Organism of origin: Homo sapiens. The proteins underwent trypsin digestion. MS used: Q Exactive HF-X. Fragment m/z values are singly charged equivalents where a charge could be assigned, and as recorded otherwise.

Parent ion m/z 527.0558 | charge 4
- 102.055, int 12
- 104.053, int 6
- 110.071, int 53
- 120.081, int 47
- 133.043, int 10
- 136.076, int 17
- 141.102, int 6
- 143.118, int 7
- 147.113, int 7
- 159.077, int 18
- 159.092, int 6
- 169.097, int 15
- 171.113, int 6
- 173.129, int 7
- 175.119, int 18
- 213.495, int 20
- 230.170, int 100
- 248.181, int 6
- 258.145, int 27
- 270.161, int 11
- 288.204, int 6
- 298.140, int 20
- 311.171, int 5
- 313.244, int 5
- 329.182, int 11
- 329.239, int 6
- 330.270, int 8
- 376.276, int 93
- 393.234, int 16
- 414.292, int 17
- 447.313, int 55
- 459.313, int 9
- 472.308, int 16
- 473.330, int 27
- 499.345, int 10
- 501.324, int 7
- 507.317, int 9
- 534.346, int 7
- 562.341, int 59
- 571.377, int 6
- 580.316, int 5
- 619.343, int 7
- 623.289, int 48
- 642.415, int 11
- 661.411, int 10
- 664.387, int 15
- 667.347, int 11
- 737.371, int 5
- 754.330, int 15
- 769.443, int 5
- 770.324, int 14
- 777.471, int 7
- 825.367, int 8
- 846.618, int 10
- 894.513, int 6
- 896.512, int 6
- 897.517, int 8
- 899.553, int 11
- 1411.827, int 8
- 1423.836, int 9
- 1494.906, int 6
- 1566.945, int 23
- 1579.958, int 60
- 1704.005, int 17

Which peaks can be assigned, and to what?
y1 376.276
y2 447.313
y3 562.341
y4 661.411
b2 159.077
b3 258.145
b4 329.182
b7 899.553
b4-18 311.171
internal PAE 298.140
internal VNK(tmt) 571.377
internal AVNK(tmt) 642.415
imm(E) 102.055
imm(F) 120.081
intact tag 230.170

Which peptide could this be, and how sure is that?
TGVAVNK(tmt)PAEFTVDAK(tmt) (very high, 99%)

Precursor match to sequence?
We calculate m/z 527.0556, so the error is +0.3 ppm.

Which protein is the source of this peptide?
Filamin-A (FLNA, P21333), residues 685 to 700.

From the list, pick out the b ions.
b2, b3, b4 and b7.